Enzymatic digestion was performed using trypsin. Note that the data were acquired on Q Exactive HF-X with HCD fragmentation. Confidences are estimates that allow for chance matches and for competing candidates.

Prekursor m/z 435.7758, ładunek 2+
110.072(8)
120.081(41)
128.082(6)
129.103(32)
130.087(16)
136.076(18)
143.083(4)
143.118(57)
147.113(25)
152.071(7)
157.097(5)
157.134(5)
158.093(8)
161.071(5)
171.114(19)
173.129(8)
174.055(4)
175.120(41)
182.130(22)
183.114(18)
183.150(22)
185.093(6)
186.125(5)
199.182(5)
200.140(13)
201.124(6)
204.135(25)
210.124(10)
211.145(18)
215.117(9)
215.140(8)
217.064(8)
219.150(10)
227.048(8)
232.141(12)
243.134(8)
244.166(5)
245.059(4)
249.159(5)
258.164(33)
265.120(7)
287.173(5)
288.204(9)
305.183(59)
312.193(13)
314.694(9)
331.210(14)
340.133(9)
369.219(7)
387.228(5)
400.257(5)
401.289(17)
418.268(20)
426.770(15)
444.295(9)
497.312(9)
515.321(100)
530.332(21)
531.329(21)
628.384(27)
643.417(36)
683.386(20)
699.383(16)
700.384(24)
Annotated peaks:
mz,ion
175.120,y1 +R
288.204,y2 +L
401.289,y3 +L
530.332,y4 +E
643.417,y5 +L
158.093,y1-NH3
210.124,b2-H2O
200.140,a2
426.770,p-H2O++
Suggested sequence: QVLELLR
Confidence: good, 95%
Other contenders: none
Modified residues: none; Monoisotopic mass: 869.5335 Da; Matched intensity: 16%; Bond coverage: 5 of 6; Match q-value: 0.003; Order taken from the database: Q1-V2